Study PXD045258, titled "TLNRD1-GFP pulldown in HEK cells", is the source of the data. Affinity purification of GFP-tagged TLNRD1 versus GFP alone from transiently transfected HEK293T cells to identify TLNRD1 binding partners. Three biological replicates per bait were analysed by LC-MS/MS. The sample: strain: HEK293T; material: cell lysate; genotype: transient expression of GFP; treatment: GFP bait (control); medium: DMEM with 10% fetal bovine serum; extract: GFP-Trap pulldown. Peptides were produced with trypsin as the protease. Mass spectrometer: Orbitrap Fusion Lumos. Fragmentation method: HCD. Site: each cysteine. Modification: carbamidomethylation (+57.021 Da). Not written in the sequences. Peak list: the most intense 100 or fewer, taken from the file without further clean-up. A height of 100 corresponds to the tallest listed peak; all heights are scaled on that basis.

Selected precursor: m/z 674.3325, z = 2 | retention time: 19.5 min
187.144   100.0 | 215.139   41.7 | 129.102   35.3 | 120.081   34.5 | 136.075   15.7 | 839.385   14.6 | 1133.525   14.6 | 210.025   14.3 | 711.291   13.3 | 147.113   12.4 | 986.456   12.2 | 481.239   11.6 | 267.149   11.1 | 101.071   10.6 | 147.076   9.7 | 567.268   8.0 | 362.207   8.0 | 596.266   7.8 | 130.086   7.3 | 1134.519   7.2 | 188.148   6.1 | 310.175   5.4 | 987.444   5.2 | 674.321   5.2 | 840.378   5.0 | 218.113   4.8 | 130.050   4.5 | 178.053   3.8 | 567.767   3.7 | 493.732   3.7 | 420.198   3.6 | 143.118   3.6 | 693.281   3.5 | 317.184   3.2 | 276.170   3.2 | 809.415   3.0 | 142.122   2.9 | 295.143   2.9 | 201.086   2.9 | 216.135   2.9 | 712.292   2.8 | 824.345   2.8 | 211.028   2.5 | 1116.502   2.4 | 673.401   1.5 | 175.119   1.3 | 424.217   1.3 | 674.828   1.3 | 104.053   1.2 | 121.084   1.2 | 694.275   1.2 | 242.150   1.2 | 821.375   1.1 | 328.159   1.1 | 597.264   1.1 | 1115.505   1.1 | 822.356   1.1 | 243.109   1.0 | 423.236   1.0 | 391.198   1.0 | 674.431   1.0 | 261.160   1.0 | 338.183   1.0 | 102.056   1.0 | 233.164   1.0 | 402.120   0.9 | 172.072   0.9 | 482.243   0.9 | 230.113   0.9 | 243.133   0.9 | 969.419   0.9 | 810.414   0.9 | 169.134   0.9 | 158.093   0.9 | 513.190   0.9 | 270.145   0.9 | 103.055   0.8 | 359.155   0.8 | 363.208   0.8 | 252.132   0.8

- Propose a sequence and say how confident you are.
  {"TIFFKDDGNYK": "99%"}

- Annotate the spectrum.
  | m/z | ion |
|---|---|
| 147.11 | y1 |
| 310.18 | y2 |
| 424.22 | y3 |
| 481.24 | y4 |
| 596.27 | y5 |
| 711.29 | y6 |
| 839.39 | y7 |
| 420.20 | y7(2+) |
| 986.46 | y8 |
| 493.73 | y8(2+) |
| 1133.53 | y9 |
| 567.27 | y9(2+) |
| 215.14 | b2 |
| 362.21 | b3 |
| 129.10 | y1-18 |
| 130.09 | y1-17 |
| 693.28 | y6-18 |
| 821.38 | y7-18 |
| 822.36 | y7-17 |
| 1115.51 | y9-18 |
| 1116.50 | y9-17 |
| 187.14 | a2 |
| 172.07 | GN internal |
| 233.16 | IF-28 internal |
| 261.16 | IF internal |
| 267.15 | FF-28 internal |
| 276.17 | FK internal |
| 295.14 | FF internal |
| 359.16 | KDD internal |
| 391.20 | FKD internal |
| 423.24 | FFK internal |
| 120.08 | Imm-F |
| 136.08 | Imm-Y |
| 121.08 | Imm-F 13C |
| 188.15 | a2 13C |
| 363.21 | b3 13C |
| 482.24 | y4 13C |
| 567.77 | y9(2+) 13C |
| 597.26 | y5 13C |
| 712.29 | y6 13C |
| 1134.52 | y9 13C |

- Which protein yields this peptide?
  Green fluorescent protein (GFP, P42212, Aequorea victoria), residues 97 to 107.

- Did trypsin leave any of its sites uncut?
  No cut occurred after K5, so the count is 1.

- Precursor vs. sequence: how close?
  The expected m/z is 674.3326, making the error -0.2 ppm.